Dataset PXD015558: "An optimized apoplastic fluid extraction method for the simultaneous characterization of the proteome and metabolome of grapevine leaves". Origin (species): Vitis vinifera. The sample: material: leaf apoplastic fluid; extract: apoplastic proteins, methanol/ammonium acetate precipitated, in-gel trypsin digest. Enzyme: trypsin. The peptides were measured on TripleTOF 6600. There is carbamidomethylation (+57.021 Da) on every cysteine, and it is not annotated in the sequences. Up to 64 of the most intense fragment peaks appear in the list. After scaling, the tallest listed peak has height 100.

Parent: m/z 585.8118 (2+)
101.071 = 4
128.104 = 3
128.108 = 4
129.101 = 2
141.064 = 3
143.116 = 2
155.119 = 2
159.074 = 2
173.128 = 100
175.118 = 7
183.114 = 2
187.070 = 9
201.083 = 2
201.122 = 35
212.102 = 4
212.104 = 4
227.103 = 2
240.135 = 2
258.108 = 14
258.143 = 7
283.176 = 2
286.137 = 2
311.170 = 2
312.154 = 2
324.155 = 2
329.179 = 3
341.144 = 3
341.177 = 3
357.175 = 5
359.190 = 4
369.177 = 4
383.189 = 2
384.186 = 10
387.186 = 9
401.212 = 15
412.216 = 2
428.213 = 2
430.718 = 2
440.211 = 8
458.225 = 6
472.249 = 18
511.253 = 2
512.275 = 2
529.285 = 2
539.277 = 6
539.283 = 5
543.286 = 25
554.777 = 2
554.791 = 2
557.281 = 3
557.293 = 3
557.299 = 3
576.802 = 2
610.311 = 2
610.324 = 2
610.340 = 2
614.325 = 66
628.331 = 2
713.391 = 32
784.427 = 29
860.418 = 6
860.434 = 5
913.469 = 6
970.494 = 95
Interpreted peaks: 175.118 y1; 401.212 y3; 472.249 y4; 543.286 y5; 614.325 y6; 713.391 y7; 784.427 y8; 913.469 y9; 970.494 y10; 201.122 b2; 258.143 b3; 387.186 b4; 458.225 b5; 557.293 b6; 628.331 b7; 384.186 y3-NH3; 183.114 b2-H2O; 240.135 b3-H2O; 369.177 b4-H2O; 440.211 b5-H2O; 539.283 b6-H2O; 173.128 a2; 359.190 a4; 576.802 precursor-H2O++; 159.074 int(GE-CO); 187.070 int(GE); 201.083 int(EA); 227.103 int(PE); 258.108 int(GEA); 286.137 int(VGE); 311.170 int(AAAP); 357.175 int(VGEA)
Best hit: TVGEAVAAAPER
Estimated confidence: firm, 99%
Modifications: none; Formula: C49H83N15O18; Calculated monoisotopic mass: 1169.6041 Da; Share of listed intensity explained: 86%; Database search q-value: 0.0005; Organism: Vitis vinifera; Neutral mass: 1169.609 Da; Order not shown by the fragments: T1-V2, P10-E11